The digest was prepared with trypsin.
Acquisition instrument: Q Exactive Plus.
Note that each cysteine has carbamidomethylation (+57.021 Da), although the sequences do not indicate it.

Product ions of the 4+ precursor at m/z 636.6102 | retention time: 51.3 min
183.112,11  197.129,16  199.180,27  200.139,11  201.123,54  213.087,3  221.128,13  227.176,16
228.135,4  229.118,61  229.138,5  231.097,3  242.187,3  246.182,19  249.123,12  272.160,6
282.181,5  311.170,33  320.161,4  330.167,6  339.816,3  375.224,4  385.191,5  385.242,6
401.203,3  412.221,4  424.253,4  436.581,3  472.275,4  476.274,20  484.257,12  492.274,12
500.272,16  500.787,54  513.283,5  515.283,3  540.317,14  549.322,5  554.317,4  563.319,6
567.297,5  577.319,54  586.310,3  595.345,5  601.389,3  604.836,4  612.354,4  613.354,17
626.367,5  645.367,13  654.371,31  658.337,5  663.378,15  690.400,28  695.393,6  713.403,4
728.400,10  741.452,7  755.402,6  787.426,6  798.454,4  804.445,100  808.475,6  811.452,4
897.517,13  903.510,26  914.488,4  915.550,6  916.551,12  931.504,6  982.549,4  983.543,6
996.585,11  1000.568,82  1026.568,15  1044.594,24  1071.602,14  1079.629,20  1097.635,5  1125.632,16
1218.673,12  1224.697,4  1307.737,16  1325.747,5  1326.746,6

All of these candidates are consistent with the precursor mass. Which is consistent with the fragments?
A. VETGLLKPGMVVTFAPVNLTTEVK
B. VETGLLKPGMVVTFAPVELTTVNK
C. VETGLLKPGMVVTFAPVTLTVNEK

VETGLLKPGMVVTFAPVNLTTEVK, option A. Matched b and y ion counts: 22 for A, 17 for B and 17 for C.

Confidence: confident
Annotated peaks: PV internal 197.129; LL-CO internal 199.180; NL-CO internal 200.139; a2+ 201.123; ET-H2O internal 213.087; TF-CO internal 221.128; LL internal 227.176; NL internal 228.135; b2+ 229.118; ET internal 231.097; LK internal 242.187; y2+ 246.182; TF internal 249.123; TGL internal 272.160; PVN internal 311.170; TFA internal 320.161; b3+ 330.167; y3+ 375.224; PGMV internal 385.191; TGLL internal 385.242; ETGL internal 401.203; PVNL internal 424.253; a5+ 472.275; y4+ 476.274; PGMVV internal 484.257; y9-NH3++ 492.274; b5+ 500.272; y9++ 500.787; b11-H2O++ 554.317; b11++ 563.319; y5+ 577.319; b6-H2O+ 595.345; b6+ 613.354; b13-H2O++ 654.371; b13++ 663.378; y6+ 690.400; b14-NH3++ 728.400; b7+ 741.452; y7-NH3+ 787.426; y7+ 804.445; y8+ 903.510; y9-H2O+ 982.549; y9-NH3+ 983.543; y9+ 1000.568; b10+ 1026.568; y10+ 1071.602; a11+ 1097.635; b11+ 1125.632; y11+ 1218.673; b12+ 1224.697; b13-H2O+ 1307.737; b13+ 1325.747; b13+ iso1 1326.746